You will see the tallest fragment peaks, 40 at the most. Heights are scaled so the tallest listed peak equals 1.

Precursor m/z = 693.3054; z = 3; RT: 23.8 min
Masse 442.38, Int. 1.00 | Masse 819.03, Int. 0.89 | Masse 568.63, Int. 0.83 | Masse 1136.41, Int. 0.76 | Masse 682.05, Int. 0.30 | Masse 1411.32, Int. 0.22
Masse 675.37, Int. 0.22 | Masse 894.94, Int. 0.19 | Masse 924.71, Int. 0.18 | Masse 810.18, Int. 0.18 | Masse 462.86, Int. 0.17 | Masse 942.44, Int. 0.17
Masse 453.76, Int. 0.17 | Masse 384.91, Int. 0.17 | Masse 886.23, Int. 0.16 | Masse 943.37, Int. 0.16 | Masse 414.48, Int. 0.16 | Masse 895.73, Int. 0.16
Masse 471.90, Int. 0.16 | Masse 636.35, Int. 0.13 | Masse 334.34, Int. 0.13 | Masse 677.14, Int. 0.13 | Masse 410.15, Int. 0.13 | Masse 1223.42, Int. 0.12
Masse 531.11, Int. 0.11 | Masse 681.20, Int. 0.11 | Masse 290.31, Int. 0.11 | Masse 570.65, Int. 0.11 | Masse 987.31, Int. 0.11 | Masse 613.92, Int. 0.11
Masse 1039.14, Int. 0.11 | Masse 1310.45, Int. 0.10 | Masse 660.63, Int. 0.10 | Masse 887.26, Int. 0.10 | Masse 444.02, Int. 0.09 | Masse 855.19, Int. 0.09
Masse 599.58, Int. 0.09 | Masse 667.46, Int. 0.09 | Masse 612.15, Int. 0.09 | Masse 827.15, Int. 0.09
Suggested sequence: [TMTpro]-HPQTSSPGEC[Carbamidomethyl]C[Carbamidomethyl]QDDR
Chance of being right: 0.99
Theoretical neutral mass: 2076.8914 Da | Matched intensity: 55% | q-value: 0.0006 | From protein: Erbin (Erbin, Q80TH2) | Protein positions: 1204-1218 | Taxon: Mus musculus | Measured neutral mass: 2076.894 Da | Residues the ladder does not order: P2-Q3, P7-D13, D14-R15
Peak assignments:
mz,ion
442.38,b1
819.03,y14^2
568.63,y9^2
1136.41,y9
894.94,b13^2
942.44,b6
384.91,b4^2
471.90,b6^2
334.34,b3^2
1223.42,y10
1310.45,y11
667.46,b3
612.15,y10^2

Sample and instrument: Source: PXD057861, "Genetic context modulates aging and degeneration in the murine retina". Organism: Mus musculus. Sample conditions: material: retina; mixed conditions: nine mouse strains at 4, 12 and 18 months, both sexes, plus pooled carrier channel. Digestion of the proteins employed trypsin. Fragment spectra were generated by CID and measured on Orbitrap Eclipse. Fragments were measured at unit resolution, so match them within 0.5 m/z.